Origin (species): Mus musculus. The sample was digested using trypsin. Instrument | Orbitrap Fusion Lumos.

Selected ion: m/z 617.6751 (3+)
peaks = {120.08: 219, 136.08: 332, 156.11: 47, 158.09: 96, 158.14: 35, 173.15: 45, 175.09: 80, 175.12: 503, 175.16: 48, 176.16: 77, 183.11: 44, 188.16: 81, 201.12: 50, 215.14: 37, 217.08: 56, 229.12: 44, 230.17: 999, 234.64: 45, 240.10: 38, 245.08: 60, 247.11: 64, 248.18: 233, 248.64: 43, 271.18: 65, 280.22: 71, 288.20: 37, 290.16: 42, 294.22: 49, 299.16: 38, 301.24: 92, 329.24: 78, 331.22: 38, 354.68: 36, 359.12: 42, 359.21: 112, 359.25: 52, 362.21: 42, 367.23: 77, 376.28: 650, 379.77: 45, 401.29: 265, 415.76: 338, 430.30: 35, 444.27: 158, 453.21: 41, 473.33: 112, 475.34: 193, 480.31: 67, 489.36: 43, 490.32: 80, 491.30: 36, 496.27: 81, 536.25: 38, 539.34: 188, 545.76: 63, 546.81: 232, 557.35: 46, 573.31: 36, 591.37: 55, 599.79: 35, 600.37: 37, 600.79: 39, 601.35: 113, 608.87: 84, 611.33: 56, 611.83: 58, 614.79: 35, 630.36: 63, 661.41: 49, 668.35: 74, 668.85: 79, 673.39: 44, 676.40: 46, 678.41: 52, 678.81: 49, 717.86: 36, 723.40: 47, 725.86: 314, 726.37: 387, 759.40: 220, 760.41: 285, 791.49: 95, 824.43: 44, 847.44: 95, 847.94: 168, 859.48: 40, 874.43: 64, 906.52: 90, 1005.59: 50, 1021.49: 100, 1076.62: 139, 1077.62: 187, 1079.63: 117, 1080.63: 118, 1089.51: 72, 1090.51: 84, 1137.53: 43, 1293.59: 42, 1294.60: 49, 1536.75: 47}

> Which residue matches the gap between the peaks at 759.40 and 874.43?
The interval measures 115.03 and matches aspartate (D), residue mass 115.03.

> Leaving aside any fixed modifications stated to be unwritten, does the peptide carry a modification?
Yes, a TMT 6/10/11-plex tag on the N-terminus and a TMT 6/10/11-plex tag on K1.

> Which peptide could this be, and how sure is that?
- (tmt)-K(tmt)QDFDENDILR 99%

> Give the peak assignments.
120.08 [imm F]; 158.09 [y1-NH3]; 175.12 [y1]; 230.17 [intact tag]; 271.18 [y2-NH3]; 288.20 [y2]; 294.22 [b1^2+]; 359.12 [DEN internal]; 401.29 [y3]; 415.76 [b3^2+]; 546.81 [b5^2+]; 611.33 [b6^2+]; 611.83 [b6^2+ 13C]; 630.36 [y5]; 668.35 [b7^2+]; 668.85 [b7^2+ 13C]; 725.86 [b8^2+]; 726.37 [b8^2+ 13C]; 759.40 [y6]; 874.43 [y7]; 1021.49 [y8]

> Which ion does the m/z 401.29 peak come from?
The peak at m/z 401.29 is the ion y3, which here means the last 3 residues (ILR), charge 1+.